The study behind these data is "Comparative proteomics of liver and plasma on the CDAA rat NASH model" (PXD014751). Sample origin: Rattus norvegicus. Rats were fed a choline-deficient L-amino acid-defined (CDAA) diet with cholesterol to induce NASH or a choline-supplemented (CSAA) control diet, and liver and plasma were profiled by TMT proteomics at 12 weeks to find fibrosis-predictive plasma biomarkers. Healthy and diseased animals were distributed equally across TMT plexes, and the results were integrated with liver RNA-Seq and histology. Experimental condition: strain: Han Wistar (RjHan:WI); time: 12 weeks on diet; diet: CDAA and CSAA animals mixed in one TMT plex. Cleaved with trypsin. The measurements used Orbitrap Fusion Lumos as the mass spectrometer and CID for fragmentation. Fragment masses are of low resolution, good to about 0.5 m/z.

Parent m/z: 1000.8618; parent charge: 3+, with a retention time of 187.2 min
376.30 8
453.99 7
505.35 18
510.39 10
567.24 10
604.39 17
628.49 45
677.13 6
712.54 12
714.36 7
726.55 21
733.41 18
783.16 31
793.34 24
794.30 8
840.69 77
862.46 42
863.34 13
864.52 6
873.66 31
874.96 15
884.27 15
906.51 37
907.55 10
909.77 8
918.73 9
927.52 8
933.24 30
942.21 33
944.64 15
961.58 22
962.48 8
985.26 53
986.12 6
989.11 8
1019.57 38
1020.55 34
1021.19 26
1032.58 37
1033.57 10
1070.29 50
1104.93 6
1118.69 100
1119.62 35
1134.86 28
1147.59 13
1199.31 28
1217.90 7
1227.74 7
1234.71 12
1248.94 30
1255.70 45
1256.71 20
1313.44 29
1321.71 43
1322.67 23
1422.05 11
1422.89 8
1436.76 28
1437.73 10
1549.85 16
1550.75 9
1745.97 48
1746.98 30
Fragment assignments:
  376.30 y1 +K[TMT6plex]
  505.35 y2 +E
  604.39 y3 +V
  733.41 y4 +E
  862.46 y5 +E
  961.58 y6 +V
  1032.58 y7 +A
  1147.59 y8 +D
  1234.71 y9 +S
  1321.71 y10 +S
  1436.76 y11 +D
  1549.85 y12 +L
  1745.97 y14 +PV
  873.66 y14 2+
  942.21 y15 2+ +H
  1104.93 y18 2+ +LIV
  1217.90 y20 2+ +PE
  567.24 b3 +[TMT6plex]-SYS
  793.34 b5 +PE
  906.51 b6 +L
  453.99 b6 2+
  1019.57 b7 +I
  510.39 b7 2+
  1118.69 b8 +V
  1255.70 b9 +H
  677.13 b10 2+ +P
  726.55 b11 2+ +V
  783.16 b12 2+ +L
  840.69 b13 2+ +D
  884.27 b14 2+ +S
  927.52 b15 2+ +S
  985.26 b16 2+ +D
  1070.29 b18 2+ +AV
  1134.86 b19 2+ +E
  1199.31 b20 2+ +E
  1248.94 b21 2+ +V
  1313.44 b22 2+ +E
  944.64 y6-NH3
  874.96 b14-H2O 2+
  918.73 b15-H2O 2+
  1227.74 a9
  628.49 b9 2+ or y15 3+
  794.30 b5 13C
  863.34 y5 13C
  907.55 b6 13C
  962.48 y6 13C
  1033.57 y7 13C
  1119.62 b8 13C
  1256.71 b9 13C
  1322.67 y10 13C
  1437.73 y11 13C
  1550.75 y12 13C
  1746.98 y14 13C
Assignment: [TMT6plex]-SYSPELIVHPVLDSSDAVEEVEK[TMT6plex] - 99%
Modified residues: a TMT 6/10/11-plex tag on the N-terminus and a TMT 6/10/11-plex tag on K23
Molecular formula: C128[13C]8H216N28[15N]2O45
Matched intensity: 89%
Observed mass: 2999.564 Da